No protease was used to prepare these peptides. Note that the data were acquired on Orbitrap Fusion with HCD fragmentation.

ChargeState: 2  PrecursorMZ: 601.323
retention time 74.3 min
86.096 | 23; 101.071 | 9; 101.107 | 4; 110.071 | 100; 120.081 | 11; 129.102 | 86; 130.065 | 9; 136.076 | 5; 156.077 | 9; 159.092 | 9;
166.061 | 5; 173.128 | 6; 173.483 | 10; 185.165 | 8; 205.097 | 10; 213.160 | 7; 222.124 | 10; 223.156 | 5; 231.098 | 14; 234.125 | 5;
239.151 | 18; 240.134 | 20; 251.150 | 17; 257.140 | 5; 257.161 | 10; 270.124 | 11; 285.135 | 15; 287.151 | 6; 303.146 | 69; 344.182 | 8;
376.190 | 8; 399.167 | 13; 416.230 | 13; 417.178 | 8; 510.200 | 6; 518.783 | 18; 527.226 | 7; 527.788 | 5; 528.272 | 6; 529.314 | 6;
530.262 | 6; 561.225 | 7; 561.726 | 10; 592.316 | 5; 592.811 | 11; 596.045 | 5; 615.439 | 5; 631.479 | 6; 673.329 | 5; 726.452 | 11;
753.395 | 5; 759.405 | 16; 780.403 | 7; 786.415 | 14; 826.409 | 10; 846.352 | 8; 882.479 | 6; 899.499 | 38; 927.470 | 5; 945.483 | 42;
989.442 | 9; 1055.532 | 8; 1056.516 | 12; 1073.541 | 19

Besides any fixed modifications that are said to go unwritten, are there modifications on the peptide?
No, there is none to report.

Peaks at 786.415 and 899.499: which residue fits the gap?
The residue matching the gap of 113.084 is leucine or isoleucine (L/I), residue mass 113.084.

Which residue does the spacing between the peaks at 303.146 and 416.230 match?
The gap comes to 113.084. The residue that fits is leucine or isoleucine (L/I), residue mass 113.084.

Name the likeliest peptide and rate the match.
KQWTEILHF
Confidence: 0.99

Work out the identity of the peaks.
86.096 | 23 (immonium L/I); 101.071 | 9 (immonium Q); 101.107 | 4 (a1); 110.071 | 100 (immonium H); 120.081 | 11 (immonium F); 129.102 | 86 (unknown); 130.065 | 9 (unknown); 136.076 | 5 (unknown); 156.077 | 9 (unknown); 159.092 | 9 (immonium W);
166.061 | 5 (unknown); 173.128 | 6 (unknown); 173.483 | 10 (unknown); 185.165 | 8 (unknown); 205.097 | 10 (unknown); 213.160 | 7 (unknown); 222.124 | 10 (unknown); 223.156 | 5 (int. LH-CO); 231.098 | 14 (int. TE); 234.125 | 5 (unknown);
239.151 | 18 (b2-H2O); 240.134 | 20 (b2-NH3); 251.150 | 17 (int. LH); 257.140 | 5 (unknown); 257.161 | 10 (b2); 270.124 | 11 (unknown); 285.135 | 15 (y2-H2O); 287.151 | 6 (unknown); 303.146 | 69 (y2); 344.182 | 8 (int. TEI);
376.190 | 8 (unknown); 399.167 | 13 (int. WTE-H2O); 416.230 | 13 (y3); 417.178 | 8 (int. WTE); 510.200 | 6 (unknown); 518.783 | 18 (b8^2); 527.226 | 7 (unknown); 527.788 | 5 (unknown); 528.272 | 6 (y8-H2O^2); 529.314 | 6 (y4);
530.262 | 6 (int. WTEI); 561.225 | 7 (unknown); 561.726 | 10 (unknown); 592.316 | 5 (prec-H2O^2); 592.811 | 11 (prec-NH3^2); 596.045 | 5 (unknown); 615.439 | 5 (unknown); 631.479 | 6 (unknown); 673.329 | 5 (b5); 726.452 | 11 (unknown);
753.395 | 5 (unknown); 759.405 | 16 (y6); 780.403 | 7 (unknown); 786.415 | 14 (b6); 826.409 | 10 (unknown); 846.352 | 8 (unknown); 882.479 | 6 (b7-NH3); 899.499 | 38 (b7); 927.470 | 5 (y7-H2O); 945.483 | 42 (y7);
989.442 | 9 (unknown); 1055.532 | 8 (y8-H2O); 1056.516 | 12 (y8-NH3); 1073.541 | 19 (y8)

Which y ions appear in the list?
y2, y3, y4, y6, y7 and y8.

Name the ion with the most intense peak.
m/z 110.071 is due to immonium H, that is, the immonium ion of histidine.